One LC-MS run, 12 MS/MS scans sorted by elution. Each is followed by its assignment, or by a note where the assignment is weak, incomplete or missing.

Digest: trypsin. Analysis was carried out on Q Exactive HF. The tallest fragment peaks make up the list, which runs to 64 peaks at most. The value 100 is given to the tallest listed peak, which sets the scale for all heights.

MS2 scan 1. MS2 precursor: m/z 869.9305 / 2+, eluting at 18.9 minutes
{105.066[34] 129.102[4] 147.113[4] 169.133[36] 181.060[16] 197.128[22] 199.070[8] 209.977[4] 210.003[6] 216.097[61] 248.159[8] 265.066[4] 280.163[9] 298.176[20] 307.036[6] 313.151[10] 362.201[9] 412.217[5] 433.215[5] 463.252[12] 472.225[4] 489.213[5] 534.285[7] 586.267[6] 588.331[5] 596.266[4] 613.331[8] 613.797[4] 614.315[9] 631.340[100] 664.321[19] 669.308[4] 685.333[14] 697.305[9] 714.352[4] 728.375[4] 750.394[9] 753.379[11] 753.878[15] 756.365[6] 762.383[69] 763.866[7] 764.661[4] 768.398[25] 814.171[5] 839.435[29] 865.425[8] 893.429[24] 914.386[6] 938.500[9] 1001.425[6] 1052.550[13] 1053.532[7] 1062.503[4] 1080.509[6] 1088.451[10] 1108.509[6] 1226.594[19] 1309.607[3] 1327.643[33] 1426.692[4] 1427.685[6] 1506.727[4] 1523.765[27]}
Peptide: SQPVTC[+71.0371]NVAHPATNTK, 0.90
Marked peaks:
129.102 → y1-H2O
147.113 → y1
169.133 → internal PV-CO
197.128 → internal PV
199.070 → b2-NH3
216.097 → b2
248.159 → y2
280.163 → internal PVT-H2O
298.176 → internal PVT
313.151 → b3
362.201 → y3
412.217 → b4
463.252 → y4
489.213 → internal VTC[+71.0371]N
534.285 → y5
586.267 → internal PVTC[+71.0371]N
613.331 → y6-H2O
613.797 → y11++
614.315 → y6-NH3
631.340 → y6
664.321 → y12++
669.308 → b6-H2O
685.333 → internal PVTC[+71.0371]NV
750.394 → y7-H2O
753.379 → y14-H2O++
753.878 → y14-NH3++
762.383 → y14++
768.398 → y7
839.435 → y8
938.500 → y9
1052.550 → y10
1108.509 → b10
1226.594 → y11
1309.607 → y12-H2O
1327.643 → y12
1426.692 → y13
1427.685 → y13 isotope
1506.727 → y14-NH3
1523.765 → y14

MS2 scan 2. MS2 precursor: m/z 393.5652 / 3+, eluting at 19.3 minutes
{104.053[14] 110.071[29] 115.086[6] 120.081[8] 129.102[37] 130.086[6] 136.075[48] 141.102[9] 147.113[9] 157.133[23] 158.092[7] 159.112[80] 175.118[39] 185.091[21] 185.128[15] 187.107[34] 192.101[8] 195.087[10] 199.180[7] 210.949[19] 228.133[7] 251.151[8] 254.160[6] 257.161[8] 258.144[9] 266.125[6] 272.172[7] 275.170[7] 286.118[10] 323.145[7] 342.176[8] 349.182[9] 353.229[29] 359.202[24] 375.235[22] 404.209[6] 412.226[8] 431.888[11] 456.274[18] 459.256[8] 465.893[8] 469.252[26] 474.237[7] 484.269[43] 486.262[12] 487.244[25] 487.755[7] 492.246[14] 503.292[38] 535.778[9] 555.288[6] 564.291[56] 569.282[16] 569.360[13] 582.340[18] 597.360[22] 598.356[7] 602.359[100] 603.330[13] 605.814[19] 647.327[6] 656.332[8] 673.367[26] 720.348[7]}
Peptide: RPVMIIGHQK, 0.99
Elemental formula: C52H91N17O12S; Intensity explained: 29%; Bonds covered: 8 of 9; Specificity: one end was not made by the enzyme
Marked peaks:
104.053 → M immonium
110.071 → H immonium
129.102 → y1-H2O
130.086 → y1-NH3
147.113 → y1
254.160 → b2
257.161 → y2-H2O
258.144 → y2-NH3
275.170 → y2
323.145 → internal GHQ
353.229 → b3
375.235 → b7-H2O++
412.226 → y3
456.274 → a4
469.252 → y4
484.269 → b4
569.360 → a5
582.340 → y5
597.360 → b5

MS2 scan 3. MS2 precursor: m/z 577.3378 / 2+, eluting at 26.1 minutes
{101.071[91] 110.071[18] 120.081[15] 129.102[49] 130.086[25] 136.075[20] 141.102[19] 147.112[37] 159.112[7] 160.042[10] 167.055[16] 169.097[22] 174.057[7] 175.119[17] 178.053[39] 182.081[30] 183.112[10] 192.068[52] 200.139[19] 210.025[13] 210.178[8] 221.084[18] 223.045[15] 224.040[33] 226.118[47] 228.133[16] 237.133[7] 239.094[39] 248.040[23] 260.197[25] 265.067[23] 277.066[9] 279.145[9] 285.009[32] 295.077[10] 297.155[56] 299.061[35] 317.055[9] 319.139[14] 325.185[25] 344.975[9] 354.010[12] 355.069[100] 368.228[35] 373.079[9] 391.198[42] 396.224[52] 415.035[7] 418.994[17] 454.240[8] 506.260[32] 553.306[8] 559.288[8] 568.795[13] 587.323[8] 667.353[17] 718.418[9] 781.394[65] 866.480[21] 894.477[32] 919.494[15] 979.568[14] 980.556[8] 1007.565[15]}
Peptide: RPEAVNNLLK, 0.99
Elemental formula: C50H88N16O15; Intensity explained: 24%; Bonds covered: 6 of 9; Specificity: one end was not made by the enzyme
Marked peaks:
129.102 → y1-H2O
130.086 → y1-NH3
147.112 → y1
237.133 → b2-NH3
260.197 → y2
391.198 → b7++
454.240 → b4
553.306 → b5
667.353 → b6
781.394 → b7
866.480 → a8
894.477 → b8
979.568 → a9
1007.565 → b9

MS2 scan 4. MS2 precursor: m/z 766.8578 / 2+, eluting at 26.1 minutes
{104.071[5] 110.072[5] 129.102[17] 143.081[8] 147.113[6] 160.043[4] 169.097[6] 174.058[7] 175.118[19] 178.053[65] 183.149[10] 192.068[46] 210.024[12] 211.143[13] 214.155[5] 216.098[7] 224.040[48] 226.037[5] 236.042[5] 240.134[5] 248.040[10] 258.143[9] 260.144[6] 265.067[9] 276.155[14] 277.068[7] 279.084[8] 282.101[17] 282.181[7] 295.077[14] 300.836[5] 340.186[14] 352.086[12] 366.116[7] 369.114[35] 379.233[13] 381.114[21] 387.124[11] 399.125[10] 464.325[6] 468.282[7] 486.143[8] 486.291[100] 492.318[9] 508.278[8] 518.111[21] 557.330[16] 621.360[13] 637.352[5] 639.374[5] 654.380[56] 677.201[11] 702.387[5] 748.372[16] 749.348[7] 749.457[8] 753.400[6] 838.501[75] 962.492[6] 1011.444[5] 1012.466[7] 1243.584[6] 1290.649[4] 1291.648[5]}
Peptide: unknown

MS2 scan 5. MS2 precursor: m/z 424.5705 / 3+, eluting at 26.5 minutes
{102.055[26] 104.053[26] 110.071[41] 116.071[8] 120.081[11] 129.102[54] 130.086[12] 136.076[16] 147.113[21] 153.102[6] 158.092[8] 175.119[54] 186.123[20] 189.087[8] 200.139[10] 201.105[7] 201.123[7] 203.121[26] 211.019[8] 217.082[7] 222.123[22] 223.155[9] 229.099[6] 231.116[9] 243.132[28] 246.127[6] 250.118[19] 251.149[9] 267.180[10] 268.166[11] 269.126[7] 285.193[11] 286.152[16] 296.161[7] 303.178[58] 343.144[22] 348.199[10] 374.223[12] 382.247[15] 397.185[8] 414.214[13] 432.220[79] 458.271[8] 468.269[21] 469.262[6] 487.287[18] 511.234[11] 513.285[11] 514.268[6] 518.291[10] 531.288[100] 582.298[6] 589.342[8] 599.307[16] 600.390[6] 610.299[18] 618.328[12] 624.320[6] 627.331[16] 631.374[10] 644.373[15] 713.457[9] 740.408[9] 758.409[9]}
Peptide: GKVPMNIVEQR isolated at M+1, 0.99
Elemental formula: C54H95N17O16S; Intensity explained: 52%; Bonds covered: 9 of 10
Marked peaks:
102.055 → E immonium
104.053 → M immonium
158.092 → y1-NH3
175.119 → y1
186.123 → b2
201.105 → internal PM-CO
229.099 → internal PM
267.180 → b3-H2O
268.166 → b3-NH3
285.193 → b3
286.152 → y2-NH3
303.178 → y2
343.144 → internal PMN
382.247 → b4
414.214 → y3-H2O
432.220 → y3
513.285 → b5
514.268 → y4-NH3
531.288 → y4
610.299 → b6-NH3
627.331 → b6
644.373 → y5
740.408 → b7
758.409 → y6

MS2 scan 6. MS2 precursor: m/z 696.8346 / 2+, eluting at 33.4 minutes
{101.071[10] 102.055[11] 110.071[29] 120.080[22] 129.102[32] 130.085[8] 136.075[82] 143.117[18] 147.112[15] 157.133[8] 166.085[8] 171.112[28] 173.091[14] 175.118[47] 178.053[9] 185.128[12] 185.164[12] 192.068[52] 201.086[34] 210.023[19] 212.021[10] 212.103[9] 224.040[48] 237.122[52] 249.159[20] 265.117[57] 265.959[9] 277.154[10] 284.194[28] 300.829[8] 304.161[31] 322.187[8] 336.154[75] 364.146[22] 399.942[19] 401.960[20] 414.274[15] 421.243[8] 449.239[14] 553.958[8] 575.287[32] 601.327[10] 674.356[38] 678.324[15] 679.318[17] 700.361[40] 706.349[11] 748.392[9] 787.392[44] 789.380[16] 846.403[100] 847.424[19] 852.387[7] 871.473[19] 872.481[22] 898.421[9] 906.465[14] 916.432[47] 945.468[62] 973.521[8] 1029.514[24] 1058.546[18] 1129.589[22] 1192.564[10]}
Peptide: AEYLESPAIDER, 0.99
Elemental formula: C60H93N15O23; Intensity explained: 32%; Bonds covered: 7 of 11; Specificity: one end was not made by the enzyme
Marked peaks:
102.055 → E immonium
136.075 → Y immonium
173.091 → a2
175.118 → y1
201.086 → b2
304.161 → y2
336.154 → a3
364.146 → b3
700.361 → y6
787.392 → y7
898.421 → y8-H2O
916.432 → y8
1029.514 → y9
1192.564 → y10

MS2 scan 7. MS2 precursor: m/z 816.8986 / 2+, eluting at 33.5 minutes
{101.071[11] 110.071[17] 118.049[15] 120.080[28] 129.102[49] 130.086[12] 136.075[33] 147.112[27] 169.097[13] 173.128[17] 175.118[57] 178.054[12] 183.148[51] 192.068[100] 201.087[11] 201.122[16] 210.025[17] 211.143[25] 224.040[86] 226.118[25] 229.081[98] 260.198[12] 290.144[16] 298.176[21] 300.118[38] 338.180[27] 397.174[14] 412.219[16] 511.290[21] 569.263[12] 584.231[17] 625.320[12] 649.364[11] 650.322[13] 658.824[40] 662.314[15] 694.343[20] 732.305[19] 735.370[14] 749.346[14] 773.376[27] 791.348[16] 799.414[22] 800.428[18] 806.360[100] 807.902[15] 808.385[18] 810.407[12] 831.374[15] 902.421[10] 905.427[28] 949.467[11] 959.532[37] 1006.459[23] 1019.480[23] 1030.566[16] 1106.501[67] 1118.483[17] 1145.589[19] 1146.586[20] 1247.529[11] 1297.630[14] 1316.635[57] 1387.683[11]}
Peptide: EDN(deam)KDAPNVQNFIK, 0.65 / EDNKDAPNVQNFIK isolated at M+1, 0.15
Marked peaks (best match):
101.071 → Q immonium
120.080 → F immonium
129.102 → y1-H2O
130.086 → y1-NH3
147.112 → y1
260.198 → y2
649.364 → y5
808.385 → precursor-NH3++
959.532 → y8
1030.566 → y9
1145.589 → y10
1146.586 → y10 isotope

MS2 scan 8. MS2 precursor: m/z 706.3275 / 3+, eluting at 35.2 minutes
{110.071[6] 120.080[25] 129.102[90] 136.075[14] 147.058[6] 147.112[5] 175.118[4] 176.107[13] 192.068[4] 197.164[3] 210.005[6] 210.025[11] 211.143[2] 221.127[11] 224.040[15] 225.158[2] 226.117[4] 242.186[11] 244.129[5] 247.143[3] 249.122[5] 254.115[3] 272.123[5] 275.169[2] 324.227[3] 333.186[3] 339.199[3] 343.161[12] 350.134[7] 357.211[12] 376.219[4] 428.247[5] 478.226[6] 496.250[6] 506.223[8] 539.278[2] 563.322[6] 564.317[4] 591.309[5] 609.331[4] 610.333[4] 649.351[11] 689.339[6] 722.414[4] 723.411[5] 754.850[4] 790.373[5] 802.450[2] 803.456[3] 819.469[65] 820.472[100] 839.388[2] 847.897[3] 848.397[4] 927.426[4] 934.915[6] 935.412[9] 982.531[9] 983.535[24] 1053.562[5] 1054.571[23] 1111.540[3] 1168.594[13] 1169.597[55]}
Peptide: FTC[+71.0371]SVMHEALHNHYTQK, 0.90
Marked peaks:
110.071 → H immonium
120.080 → F immonium
129.102 → y1-H2O
136.075 → Y immonium
147.112 → y1
221.127 → a2
249.122 → b2
275.169 → y2
376.219 → y3
539.278 → y4
689.339 → y11++
754.850 → y12++
790.373 → y6
839.388 → y14-NH3++
847.897 → y14++
848.397 → y14++ isotope
927.426 → y7
934.915 → y15++
935.412 → y15++ isotope
1111.540 → y9

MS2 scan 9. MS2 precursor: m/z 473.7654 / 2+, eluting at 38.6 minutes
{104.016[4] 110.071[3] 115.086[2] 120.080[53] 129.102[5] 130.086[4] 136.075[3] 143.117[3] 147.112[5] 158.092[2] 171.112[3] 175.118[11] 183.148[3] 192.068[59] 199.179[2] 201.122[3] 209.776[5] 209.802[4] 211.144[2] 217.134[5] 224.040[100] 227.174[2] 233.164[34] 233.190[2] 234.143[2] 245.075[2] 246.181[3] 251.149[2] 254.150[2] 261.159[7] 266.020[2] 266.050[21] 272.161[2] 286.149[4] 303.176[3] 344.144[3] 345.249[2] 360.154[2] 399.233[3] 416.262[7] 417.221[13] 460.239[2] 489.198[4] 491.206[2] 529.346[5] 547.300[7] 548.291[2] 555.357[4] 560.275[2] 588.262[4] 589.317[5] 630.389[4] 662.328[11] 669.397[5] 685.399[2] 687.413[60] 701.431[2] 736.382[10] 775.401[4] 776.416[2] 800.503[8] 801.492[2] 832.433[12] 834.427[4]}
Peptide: LGIDMQIR isolated at M+1, 0.85
Elemental formula: C40H72N12O12S; Intensity explained: 11%; Bonds covered: 6 of 7
Marked peaks:
143.117 → a2
158.092 → y1-NH3
171.112 → b2
175.118 → y1
399.233 → y3-NH3
416.262 → y3
547.300 → y4
662.328 → y5
775.401 → y6
832.433 → y7

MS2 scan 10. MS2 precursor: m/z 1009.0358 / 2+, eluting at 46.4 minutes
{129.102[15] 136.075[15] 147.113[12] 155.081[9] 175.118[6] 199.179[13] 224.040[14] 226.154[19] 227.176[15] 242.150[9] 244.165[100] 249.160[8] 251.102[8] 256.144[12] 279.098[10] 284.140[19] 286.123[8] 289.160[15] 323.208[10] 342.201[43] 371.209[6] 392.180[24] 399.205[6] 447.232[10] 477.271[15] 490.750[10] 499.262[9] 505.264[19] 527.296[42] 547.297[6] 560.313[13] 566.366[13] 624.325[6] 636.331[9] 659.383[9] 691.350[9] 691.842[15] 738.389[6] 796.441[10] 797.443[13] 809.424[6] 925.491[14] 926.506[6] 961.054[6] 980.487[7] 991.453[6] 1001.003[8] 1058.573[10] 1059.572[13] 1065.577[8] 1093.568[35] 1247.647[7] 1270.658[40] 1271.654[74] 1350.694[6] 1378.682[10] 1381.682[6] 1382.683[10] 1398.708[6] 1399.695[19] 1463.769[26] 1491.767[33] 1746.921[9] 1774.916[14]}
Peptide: ILDYIQPDYVHVLSQGR isolated at M+1, 0.99
Elemental formula: C92H142N24O27; Intensity explained: 39%; Bonds covered: 11 of 16
Marked peaks:
136.075 → Y immonium
175.118 → y1
199.179 → a2
227.176 → b2
342.201 → b3
392.180 → internal LDY
447.232 → y4
477.271 → a4
499.262 → internal YVHV
505.264 → b4
560.313 → y5
659.383 → y6
691.350 → y12-NH3++
796.441 → y7
797.443 → y7 isotope
1058.573 → y9
1059.572 → y9 isotope
1270.658 → y11
1271.654 → y11 isotope
1381.682 → y12-NH3
1382.683 → y12-NH3 isotope
1398.708 → y12

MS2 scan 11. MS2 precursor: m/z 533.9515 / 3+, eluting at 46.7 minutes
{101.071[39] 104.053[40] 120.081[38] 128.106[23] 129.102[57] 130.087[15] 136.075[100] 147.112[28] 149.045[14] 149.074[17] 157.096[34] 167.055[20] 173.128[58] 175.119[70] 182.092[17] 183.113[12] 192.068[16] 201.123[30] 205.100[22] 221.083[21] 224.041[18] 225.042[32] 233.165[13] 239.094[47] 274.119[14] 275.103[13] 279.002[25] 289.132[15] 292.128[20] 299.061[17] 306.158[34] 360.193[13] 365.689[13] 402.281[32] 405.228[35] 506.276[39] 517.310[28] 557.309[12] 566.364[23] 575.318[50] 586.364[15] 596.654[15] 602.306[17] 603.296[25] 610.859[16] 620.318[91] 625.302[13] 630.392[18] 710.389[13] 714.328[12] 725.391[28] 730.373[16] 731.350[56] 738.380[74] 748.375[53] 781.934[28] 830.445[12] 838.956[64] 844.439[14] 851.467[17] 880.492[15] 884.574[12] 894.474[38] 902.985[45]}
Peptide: KAFIDYIQNTVMR isolated at M+1, 0.50 / KAFIDYLQNTVMR isolated at M+1, 0.50
Marked peaks (best match):
101.071 → Q immonium
104.053 → M immonium
120.081 → F immonium
136.075 → Y immonium
173.128 → internal TV-CO
175.119 → y1
183.113 → b2-NH3
201.123 → internal TV
289.132 → y2-NH3
306.158 → y2
365.689 → y6-H2O++
405.228 → y3
506.276 → y4
557.309 → b5-H2O
575.318 → b5
602.306 → y5-H2O
603.296 → y5-NH3
620.318 → y5
710.389 → a6
731.350 → y6-NH3
738.380 → b6
748.375 → y6
844.439 → y7-NH3
851.467 → b7

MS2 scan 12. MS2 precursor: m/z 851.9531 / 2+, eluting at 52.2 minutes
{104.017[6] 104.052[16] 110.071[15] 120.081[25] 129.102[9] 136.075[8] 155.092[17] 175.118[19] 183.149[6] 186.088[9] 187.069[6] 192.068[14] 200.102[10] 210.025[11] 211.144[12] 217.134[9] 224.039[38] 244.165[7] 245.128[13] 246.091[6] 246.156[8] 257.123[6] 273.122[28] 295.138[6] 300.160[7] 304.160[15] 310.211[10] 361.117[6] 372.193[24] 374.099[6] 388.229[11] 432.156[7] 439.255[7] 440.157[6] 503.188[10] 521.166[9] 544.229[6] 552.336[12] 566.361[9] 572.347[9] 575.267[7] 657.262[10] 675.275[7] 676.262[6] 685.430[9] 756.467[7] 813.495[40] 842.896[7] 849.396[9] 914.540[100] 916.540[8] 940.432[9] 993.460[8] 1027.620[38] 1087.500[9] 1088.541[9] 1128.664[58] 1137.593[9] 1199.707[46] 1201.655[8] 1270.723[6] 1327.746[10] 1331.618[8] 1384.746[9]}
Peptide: ADMGGAATITGALALAAAR isolated at M+1, 0.99
Elemental formula: C71H124N22O24S; Intensity explained: 51%; Bonds covered: 14 of 18
Marked peaks:
104.052 → M immonium
175.118 → y1
186.088 → internal GGA
187.069 → b2
200.102 → internal GAA
246.091 → internal MGG
246.156 → y2
257.123 → internal GGAA
300.160 → y3-NH3
361.117 → internal DMGG
388.229 → y4
432.156 → b5
503.188 → b6
572.347 → y6
657.262 → b8-H2O
675.275 → b8
685.430 → y7
756.467 → y8
813.495 → y9
914.540 → y10
1027.620 → y11
1128.664 → y12
1199.707 → y13
1270.723 → y14
1327.746 → y15